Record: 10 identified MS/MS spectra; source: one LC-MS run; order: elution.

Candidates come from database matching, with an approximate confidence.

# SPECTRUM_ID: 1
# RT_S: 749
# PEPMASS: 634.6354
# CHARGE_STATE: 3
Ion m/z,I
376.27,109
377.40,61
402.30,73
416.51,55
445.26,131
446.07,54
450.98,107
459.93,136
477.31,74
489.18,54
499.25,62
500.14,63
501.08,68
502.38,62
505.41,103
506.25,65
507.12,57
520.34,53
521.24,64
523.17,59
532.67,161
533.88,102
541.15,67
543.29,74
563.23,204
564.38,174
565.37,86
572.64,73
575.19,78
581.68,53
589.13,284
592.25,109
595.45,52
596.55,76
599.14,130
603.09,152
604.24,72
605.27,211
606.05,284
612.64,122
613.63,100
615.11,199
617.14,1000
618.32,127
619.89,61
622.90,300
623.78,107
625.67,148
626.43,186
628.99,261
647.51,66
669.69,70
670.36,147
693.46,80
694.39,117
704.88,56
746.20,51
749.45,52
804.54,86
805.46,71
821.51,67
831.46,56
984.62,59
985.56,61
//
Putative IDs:
#1 [TMT6plex]-C[Carbamidomethyl]SGC[Carbamidomethyl]HSYQESTK[TMT6plex]: confident, 99%
Modifications: a TMT 6/10/11-plex tag on the N-terminus, carbamidomethylation on C1, carbamidomethylation on C4 and a TMT 6/10/11-plex tag on K12
Formula: C72[13C]8H126N20[15N]2O27S2
Calculated mass: 1900.8813 Da
Matched intensity: 16%
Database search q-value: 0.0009
Taxon: Homo sapiens
Marked peaks: y(1) at 376.27, b(6)²⁺ at 459.93, b(8)²⁺ or y(8)²⁺ at 605.27, precursor-H2O³⁺ at 628.99, y(4) at 693.46, b(4) at 694.39, y(5)-NH3 at 804.54, y(5) at 821.51, b(5) at 831.46, y(6) at 984.62

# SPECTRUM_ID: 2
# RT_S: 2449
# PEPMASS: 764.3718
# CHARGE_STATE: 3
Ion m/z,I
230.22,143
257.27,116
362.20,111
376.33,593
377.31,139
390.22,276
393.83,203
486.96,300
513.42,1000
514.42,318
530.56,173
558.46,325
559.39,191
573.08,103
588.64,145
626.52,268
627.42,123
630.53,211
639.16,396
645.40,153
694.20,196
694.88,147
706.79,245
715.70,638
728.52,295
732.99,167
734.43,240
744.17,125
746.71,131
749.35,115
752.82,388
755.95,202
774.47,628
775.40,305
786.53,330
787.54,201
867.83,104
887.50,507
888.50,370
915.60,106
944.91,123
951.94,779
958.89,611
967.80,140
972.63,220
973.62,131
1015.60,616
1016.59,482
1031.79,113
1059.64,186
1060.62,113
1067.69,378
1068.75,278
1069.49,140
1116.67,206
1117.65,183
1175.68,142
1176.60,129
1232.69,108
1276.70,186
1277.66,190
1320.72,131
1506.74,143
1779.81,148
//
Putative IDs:
#1 [TMT6plex]-C[Carbamidomethyl]PASEIQC[Carbamidomethyl]GSGEC[Carbamidomethyl]IHK[TMT6plex]: confident, 99%
Modifications: a TMT 6/10/11-plex tag on the N-terminus, carbamidomethylation on C1, carbamidomethylation on C8, carbamidomethylation on C13 and a TMT 6/10/11-plex tag on K16
Formula: C88[13C]8H157N25[15N]2O31S3
Calculated mass: 2290.0910 Da
Matched intensity: 67%
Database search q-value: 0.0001
Taxon: Homo sapiens
Marked peaks: y(2)²⁺ at 257.27, a(1) at 362.20, y(1) at 376.33, y(1) isotope at 377.31, b(1) at 390.22, y(4)²⁺ at 393.83, y(6)²⁺ at 486.96, y(2) at 513.42, y(2) isotope at 514.42, y(7)²⁺ at 530.56, b(3) at 558.46, b(8)²⁺ at 588.64, y(3) at 626.52, y(9)²⁺ at 639.16, b(4) at 645.40, b(5) at 774.47, b(5) isotope at 775.40, y(4) at 786.53, y(4) isotope at 787.54, y(13)²⁺ at 867.83, b(6) at 887.50, b(6) isotope at 888.50, y(5) at 915.60, y(15)²⁺ at 951.94, b(15)²⁺ at 958.89, y(6) at 972.63, y(6) isotope at 973.62, b(7) at 1015.60, b(7) isotope at 1016.59, y(7) at 1059.64, y(7) isotope at 1060.62, y(8) at 1116.67, y(8) isotope at 1117.65, b(8) at 1175.68, b(8) isotope at 1176.60, b(9) at 1232.69, y(9) at 1276.70

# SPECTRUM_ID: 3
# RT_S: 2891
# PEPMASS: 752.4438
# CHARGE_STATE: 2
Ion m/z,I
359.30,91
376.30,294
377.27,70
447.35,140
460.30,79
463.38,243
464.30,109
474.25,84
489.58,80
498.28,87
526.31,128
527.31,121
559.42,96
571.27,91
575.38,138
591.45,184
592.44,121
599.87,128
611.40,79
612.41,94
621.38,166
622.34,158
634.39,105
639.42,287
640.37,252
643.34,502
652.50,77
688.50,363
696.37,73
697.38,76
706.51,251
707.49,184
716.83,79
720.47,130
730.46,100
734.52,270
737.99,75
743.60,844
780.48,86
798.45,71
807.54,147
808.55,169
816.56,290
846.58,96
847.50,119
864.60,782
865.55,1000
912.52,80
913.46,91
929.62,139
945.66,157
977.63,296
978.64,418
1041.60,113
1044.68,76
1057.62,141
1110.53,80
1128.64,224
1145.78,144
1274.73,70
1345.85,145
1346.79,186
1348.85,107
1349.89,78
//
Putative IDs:
#1 [TMT6plex]-ETVEQLQAK[TMT6plex]: fairly confident, 95%
#2 [TMT6plex]-EVTEQLQAK[TMT6plex]: doubtful, 5%
Modifications: a TMT 6/10/11-plex tag on the N-terminus and a TMT 6/10/11-plex tag on K9
Formula: C60[13C]8H116N14[15N]2O21
Calculated mass: 1502.8710 Da
Matched intensity: 29%
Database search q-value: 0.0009
Taxon: Homo sapiens
Marked peaks (best match): b(1) at 359.30, y(1) at 376.30, y(1) isotope at 377.27, y(2) at 447.35, b(2) at 460.30, b(3) at 559.42, y(3) at 575.38, y(4) at 688.50, precursor-H2O²⁺ at 743.60, b(5)-H2O at 798.45, y(5) at 816.56, b(6)-NH3 at 912.52, b(6) at 929.62, y(6) at 945.66, y(7) at 1044.68, b(7) at 1057.62, b(8) at 1128.64, y(8) at 1145.78

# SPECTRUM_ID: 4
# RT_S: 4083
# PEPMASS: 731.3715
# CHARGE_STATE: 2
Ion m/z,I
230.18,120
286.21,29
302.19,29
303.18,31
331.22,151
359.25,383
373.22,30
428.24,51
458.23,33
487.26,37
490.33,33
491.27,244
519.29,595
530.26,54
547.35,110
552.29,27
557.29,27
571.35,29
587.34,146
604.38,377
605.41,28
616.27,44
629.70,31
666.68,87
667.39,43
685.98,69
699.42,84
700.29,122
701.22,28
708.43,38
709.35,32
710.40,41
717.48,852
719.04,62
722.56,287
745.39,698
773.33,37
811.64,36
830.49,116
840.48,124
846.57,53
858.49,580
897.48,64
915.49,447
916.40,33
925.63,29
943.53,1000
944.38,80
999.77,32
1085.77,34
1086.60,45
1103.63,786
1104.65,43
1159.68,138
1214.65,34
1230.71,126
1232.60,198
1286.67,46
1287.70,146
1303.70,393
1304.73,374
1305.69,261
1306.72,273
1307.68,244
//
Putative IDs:
#1 [TMT6plex]-EC[Carbamidomethyl]PEIGPFAGR: confident, 99%
Modifications: a TMT 6/10/11-plex tag on the N-terminus and carbamidomethylation on C2
Formula: C61[13C]4H101N16[15N]O19S
Calculated mass: 1460.7285 Da
Matched intensity: 73%
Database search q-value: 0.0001
Taxon: Homo sapiens
Marked peaks: y(3)-NH3 at 286.21, y(3) at 303.18, a(1) at 331.22, b(1) at 359.25, a(2) at 491.27, b(2) at 519.29, y(5)-NH3 at 530.26, y(5) at 547.35, y(10)²⁺ at 552.29, y(6)-NH3 at 587.34, y(6) at 604.38, y(6) isotope at 605.41, b(3) at 616.27, y(7)-H2O at 699.42, y(7) at 717.48, precursor-H2O²⁺ at 722.56, b(4) at 745.39, a(5) at 830.49, b(5)-H2O at 840.48, y(8) at 846.57, b(5) at 858.49, b(6)-H2O at 897.48, b(6) at 915.49, b(6) isotope at 916.40, y(9)-H2O at 925.63, y(9) at 943.53, y(9) isotope at 944.38, y(10)-NH3 at 1086.60, y(10) at 1103.63, y(10) isotope at 1104.65, b(8) at 1159.68, b(9) at 1230.71, b(10) at 1287.70

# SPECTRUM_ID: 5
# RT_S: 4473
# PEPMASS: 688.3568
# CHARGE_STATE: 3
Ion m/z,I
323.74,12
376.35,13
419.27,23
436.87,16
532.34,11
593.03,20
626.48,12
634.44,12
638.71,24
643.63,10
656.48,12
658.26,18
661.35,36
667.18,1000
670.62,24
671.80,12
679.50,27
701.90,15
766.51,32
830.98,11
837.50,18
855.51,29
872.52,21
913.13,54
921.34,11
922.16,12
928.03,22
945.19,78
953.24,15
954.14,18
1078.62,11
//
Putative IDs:
#1 [TMT6plex]-AM[Oxidation]QNFLQLPEAERDR: fairly confident, 90%
Modifications: a TMT 6/10/11-plex tag on the N-terminus and oxidation on M2
Formula: C85[13C]4H144N25[15N]O28S
Calculated mass: 2062.0469 Da
Matched intensity: 9%
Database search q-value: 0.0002
Taxon: Homo sapiens
Marked peaks: b(5)²⁺ at 419.27, y(7)-NH3 at 855.51, y(7) at 872.52, b(14)²⁺ at 945.19

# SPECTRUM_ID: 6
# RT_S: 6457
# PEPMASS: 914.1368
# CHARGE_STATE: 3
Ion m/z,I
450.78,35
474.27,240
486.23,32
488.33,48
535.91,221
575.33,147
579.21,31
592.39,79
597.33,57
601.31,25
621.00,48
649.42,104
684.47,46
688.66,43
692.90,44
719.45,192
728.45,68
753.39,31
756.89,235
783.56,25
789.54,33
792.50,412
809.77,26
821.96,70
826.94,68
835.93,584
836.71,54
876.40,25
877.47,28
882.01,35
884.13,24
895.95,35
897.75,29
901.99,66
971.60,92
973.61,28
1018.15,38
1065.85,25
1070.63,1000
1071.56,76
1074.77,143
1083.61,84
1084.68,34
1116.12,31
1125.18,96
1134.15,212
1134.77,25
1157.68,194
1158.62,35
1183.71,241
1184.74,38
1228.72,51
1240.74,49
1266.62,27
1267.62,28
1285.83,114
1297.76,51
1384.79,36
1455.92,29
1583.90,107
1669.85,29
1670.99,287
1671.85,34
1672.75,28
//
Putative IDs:
#1 [TMT6plex]-EIGGGEAGAVIGGSAGASPPSTLTPDSR: confident, 99%
Modifications: a TMT 6/10/11-plex tag on the N-terminus
Formula: C112[13C]4H191N32[15N]O43
Calculated mass: 2739.3878 Da
Matched intensity: 81%
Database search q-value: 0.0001
Taxon: Homo sapiens
Marked peaks: y(4) at 474.27, y(10)²⁺ or b(10)²⁺ at 535.91, y(5) at 575.33, b(13)²⁺ at 649.42, b(14)²⁺ at 692.90, b(15)-H2O²⁺ at 719.45, b(15)²⁺ at 728.45, b(16)²⁺ at 756.89, b(17)-H2O²⁺ at 783.56, y(7) at 789.54, b(17)²⁺ at 792.50, y(18)²⁺ or b(18)²⁺ at 835.93, b(9) at 971.60, y(9) at 973.61, b(22)-H2O²⁺ at 1018.15, y(10) or b(10) at 1070.63, b(23)-H2O²⁺ at 1074.77, b(23)²⁺ at 1083.61, b(24)-H2O²⁺ at 1125.18, b(24)²⁺ at 1134.15, y(11) at 1157.68, y(11) isotope at 1158.62, b(11) at 1183.71, b(11) isotope at 1184.74, y(12) at 1228.72, b(12) at 1240.74, y(13)-H2O at 1267.62, y(13) at 1285.83, b(13) at 1297.76, b(14) at 1384.79, b(15) at 1455.92, b(17) at 1583.90, y(18) or b(18) at 1670.99

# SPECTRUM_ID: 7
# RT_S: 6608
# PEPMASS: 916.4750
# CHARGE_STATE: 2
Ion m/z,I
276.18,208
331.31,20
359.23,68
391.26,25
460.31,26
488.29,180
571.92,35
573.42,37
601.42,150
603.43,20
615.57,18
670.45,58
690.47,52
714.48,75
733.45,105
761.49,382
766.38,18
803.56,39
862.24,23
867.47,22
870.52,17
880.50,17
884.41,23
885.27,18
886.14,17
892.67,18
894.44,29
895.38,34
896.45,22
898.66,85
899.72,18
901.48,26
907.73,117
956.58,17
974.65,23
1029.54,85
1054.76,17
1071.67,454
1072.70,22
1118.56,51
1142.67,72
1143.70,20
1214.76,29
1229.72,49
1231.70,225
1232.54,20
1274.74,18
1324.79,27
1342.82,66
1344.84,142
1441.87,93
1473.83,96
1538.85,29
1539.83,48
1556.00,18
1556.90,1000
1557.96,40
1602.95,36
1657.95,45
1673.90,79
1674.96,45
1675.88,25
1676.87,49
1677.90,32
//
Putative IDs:
#1 [TMT6plex]-EELC[Carbamidomethyl]PGNLSLVDTR: confident, 99%
Modifications: a TMT 6/10/11-plex tag on the N-terminus and carbamidomethylation on C4
Formula: C74[13C]4H131N20[15N]O27S
Calculated mass: 1830.9349 Da
Matched intensity: 81%
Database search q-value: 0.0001
Taxon: Homo sapiens
Marked peaks: y(2) at 276.18, a(1) at 331.31, b(1) at 359.23, y(3) at 391.26, a(2) at 460.31, b(2) at 488.29, a(3) at 573.42, b(3) at 601.42, y(5) at 603.43, y(6) at 690.47, a(4) at 733.45, b(4) at 761.49, y(7) at 803.56, precursor-H2O²⁺ at 907.73, y(9)-H2O at 956.58, y(9) at 974.65, b(7) at 1029.54, y(10) at 1071.67, y(10) isotope at 1072.70, b(8) at 1142.67, b(8) isotope at 1143.70, y(11)-NH3 at 1214.76, b(9) at 1229.72, y(11) at 1231.70, y(11) isotope at 1232.54, b(10)-H2O at 1324.79, b(10) at 1342.82, y(12) at 1344.84, b(11) at 1441.87, y(13) at 1473.83, b(12)-H2O at 1538.85, b(12)-NH3 at 1539.83, b(12) at 1556.90, b(12) isotope at 1557.96, b(13) at 1657.95

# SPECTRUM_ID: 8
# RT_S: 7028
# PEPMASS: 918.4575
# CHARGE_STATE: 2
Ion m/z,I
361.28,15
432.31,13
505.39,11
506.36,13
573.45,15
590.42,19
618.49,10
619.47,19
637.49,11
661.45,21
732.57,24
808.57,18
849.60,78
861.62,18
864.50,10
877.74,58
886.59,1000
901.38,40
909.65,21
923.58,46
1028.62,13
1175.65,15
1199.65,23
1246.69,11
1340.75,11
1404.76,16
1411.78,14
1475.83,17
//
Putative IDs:
#1 [TMT6plex]-MAGTAFDFENM[Oxidation]K[TMT6plex]: fairly confident, 90%
Modifications: a TMT 6/10/11-plex tag on the N-terminus, oxidation on M11 and a TMT 6/10/11-plex tag on K12
Formula: C75[13C]8H128N16[15N]2O24S2
Calculated mass: 1834.8999 Da
Matched intensity: 13%
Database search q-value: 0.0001
Taxon: Homo sapiens
Marked peaks: b(1) at 361.28, b(2) at 432.31, y(2)-H2O at 505.39, b(4) at 590.42, y(3)-H2O at 619.47, y(3) at 637.49, b(5) at 661.45, precursor-H2O²⁺ at 909.65, b(7) at 923.58, b(9) at 1199.65

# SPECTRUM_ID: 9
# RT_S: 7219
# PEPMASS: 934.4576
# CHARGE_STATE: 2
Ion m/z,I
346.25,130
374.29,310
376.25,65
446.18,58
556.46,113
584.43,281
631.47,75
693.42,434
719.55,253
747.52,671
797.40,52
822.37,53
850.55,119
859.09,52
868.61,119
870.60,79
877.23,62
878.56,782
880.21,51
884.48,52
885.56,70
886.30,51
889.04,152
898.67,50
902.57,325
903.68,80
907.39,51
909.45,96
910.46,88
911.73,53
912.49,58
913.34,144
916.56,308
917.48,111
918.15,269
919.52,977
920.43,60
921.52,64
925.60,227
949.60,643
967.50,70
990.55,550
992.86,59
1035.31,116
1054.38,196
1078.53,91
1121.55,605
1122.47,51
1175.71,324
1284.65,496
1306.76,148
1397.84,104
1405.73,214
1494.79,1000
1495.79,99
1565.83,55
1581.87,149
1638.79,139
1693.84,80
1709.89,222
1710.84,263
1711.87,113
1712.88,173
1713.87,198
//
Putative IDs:
#1 [TMT6plex]-GSPLYMAPEMVC[Carbamidomethyl]QR: confident, 99%
Modifications: a TMT 6/10/11-plex tag on the N-terminus and carbamidomethylation on C12
Formula: C77[13C]4H131N20[15N]O23S3
Calculated mass: 1866.8993 Da
Matched intensity: 69%
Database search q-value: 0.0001
Taxon: Homo sapiens
Marked peaks: a(2) at 346.25, b(2) at 374.29, y(3)-NH3 at 446.18, a(4) at 556.46, b(4) at 584.43, y(5) at 693.42, a(5) at 719.55, b(5) at 747.52, y(6) at 822.37, a(6) at 850.55, b(6) at 878.56, y(7) at 919.52, y(7) isotope at 920.43, a(7) at 921.52, precursor-H2O²⁺ at 925.60, b(7) at 949.60, y(8) at 990.55, y(9) at 1121.55, y(9) isotope at 1122.47, b(9) at 1175.71, y(10) at 1284.65, b(10) at 1306.76, y(11) at 1397.84, b(11) at 1405.73, y(12) at 1494.79, y(12) isotope at 1495.79, b(12) at 1565.83, y(13) at 1581.87, b(13) at 1693.84

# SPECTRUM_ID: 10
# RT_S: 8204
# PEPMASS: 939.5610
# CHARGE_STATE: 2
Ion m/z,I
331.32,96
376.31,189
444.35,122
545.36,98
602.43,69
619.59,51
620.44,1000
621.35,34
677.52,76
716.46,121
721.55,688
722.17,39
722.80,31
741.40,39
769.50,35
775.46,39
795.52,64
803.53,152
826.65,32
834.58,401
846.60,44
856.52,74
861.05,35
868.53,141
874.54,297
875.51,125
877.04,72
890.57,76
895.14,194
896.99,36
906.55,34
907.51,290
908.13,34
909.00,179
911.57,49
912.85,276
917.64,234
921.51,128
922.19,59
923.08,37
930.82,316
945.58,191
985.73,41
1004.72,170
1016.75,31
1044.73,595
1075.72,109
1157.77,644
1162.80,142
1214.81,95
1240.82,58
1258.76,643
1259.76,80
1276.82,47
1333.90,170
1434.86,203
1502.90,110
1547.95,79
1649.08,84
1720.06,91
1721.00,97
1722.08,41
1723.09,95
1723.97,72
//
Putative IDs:
#1 [TMT6plex]-TITGNSAAVITPFK[TMT6plex]: confident, 99%
Modifications: a TMT 6/10/11-plex tag on the N-terminus and a TMT 6/10/11-plex tag on K14
Formula: C80[13C]8H146N18[15N]2O24
Calculated mass: 1877.1028 Da
Matched intensity: 70%
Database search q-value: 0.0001
Taxon: Homo sapiens
Marked peaks: b(1) at 331.32, y(1) at 376.31, b(2) at 444.35, b(3) at 545.36, y(3) at 620.44, y(3) isotope at 621.35, b(5) at 716.46, y(4) at 721.55, a(6) at 775.46, b(6) at 803.53, y(5) at 834.58, a(7) at 846.60, b(7)-H2O at 856.52, b(7) at 874.54, b(7) isotope at 875.51, precursor-H2O²⁺ at 930.82, b(8) at 945.58, y(7) at 1004.72, b(9) at 1044.73, y(8) at 1075.72, b(10) at 1157.77, y(9) at 1162.80, b(11)-H2O at 1240.82, b(11) at 1258.76, y(10) at 1276.82, y(11) at 1333.90, y(12) at 1434.86, b(13) at 1502.90, y(13) at 1547.95

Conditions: Sample origin: Homo sapiens. The sample: run type: fraction series; strain: Jurkat; material: cells; health: T-cell acute lymphoblastic leukemia cell line; time: 4 hours; tmt channels: vehicle (DMSO) x3, ALV1 1 µM, ALV2 1 µM; fraction: 17. The sample was digested using trypsin. Fragmentation by CID; spectra measured on Orbitrap Fusion Lumos. Fragments were measured at unit resolution, so match them within 0.5 m/z.